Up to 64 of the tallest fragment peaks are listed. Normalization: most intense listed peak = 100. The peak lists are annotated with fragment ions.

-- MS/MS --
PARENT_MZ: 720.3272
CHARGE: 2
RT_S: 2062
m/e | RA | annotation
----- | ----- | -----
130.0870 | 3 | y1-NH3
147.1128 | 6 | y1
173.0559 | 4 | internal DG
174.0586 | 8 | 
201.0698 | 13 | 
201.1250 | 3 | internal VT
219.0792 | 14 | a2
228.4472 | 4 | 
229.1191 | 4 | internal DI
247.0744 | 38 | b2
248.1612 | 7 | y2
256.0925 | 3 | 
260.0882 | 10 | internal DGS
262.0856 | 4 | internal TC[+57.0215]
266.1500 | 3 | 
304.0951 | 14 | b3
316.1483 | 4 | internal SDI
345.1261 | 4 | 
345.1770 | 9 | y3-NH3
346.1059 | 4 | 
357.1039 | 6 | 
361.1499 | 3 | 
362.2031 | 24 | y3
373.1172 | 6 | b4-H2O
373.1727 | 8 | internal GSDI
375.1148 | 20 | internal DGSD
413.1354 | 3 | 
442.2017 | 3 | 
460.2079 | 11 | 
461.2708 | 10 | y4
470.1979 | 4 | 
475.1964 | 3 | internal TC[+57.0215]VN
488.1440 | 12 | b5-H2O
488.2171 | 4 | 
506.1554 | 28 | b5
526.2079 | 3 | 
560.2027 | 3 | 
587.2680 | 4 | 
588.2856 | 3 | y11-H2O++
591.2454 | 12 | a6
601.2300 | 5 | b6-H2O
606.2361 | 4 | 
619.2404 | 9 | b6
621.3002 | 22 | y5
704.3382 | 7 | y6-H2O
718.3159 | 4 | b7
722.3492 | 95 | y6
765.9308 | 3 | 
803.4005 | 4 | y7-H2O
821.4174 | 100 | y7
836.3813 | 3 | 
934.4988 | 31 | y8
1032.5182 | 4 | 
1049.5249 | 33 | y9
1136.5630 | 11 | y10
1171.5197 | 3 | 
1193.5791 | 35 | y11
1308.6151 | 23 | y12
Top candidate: MDGSDIVTC[+57.0215]VNTK
Reliability: 0.99
Alternatives: -
Mods: carbamidomethylation on C9
Chemical formula: C57H98N16O23S2
Calculated monoisotopic mass: 1438.6432 Da
Precursor error: -2.3 ppm
Explained intensity: 86%
Bond coverage: 12 of 12
Observed mass: 1438.640 Da

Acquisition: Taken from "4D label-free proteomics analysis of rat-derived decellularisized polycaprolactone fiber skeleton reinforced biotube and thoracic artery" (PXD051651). Sample species: Rattus norvegicus. Recorded for this sample: material: decellularized polycaprolactone fiber reinforced biotube. Digestion protease: trypsin. Instrument: Orbitrap Fusion, HCD.